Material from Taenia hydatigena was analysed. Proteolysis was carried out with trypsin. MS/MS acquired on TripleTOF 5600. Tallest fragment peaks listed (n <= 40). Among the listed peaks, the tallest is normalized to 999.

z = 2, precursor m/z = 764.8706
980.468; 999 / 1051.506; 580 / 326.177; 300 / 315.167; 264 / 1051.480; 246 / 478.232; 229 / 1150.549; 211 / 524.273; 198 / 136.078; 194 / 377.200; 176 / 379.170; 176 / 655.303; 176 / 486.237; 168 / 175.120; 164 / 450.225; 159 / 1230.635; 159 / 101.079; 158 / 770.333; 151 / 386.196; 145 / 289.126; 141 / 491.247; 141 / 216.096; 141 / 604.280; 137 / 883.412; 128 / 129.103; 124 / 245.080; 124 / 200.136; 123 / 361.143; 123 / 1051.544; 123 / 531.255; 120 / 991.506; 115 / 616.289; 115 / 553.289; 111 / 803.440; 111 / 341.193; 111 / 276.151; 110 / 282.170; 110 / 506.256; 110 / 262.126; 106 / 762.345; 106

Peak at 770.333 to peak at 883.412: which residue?
With a residue mass of 113.084, leucine or isoleucine (L/I) matches the gap of 113.079.

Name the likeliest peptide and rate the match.
* YSQVAPLDMFTEK	almost certain, 99%

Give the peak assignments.
y1-H2O 129.103 | immonium Y 136.078 | SQ internal 216.096 | y2 276.151 | SQV internal 315.167 | b3-H2O 361.143 | y3 377.200 | b4 478.232 | y4-H2O 506.256 | y4 524.273 | b5-H2O 531.255 | y5 655.303 | y6 770.333 | y7 883.412 | y8 980.468 | y9 1051.506

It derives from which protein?
fumarate hydratase (TcWFU_004987, A0ABR4QGS0, Taenia crassiceps), residues 169 to 181 (not unique: other genes encoding it, 1).

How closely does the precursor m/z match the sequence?
Using the theoretical m/z of 764.8712, one obtains an error of -0.8 ppm.

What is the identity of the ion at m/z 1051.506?
m/z 1051.506 is due to y9, that is, the last 9 residues (APLDMFTEK), charge 1+.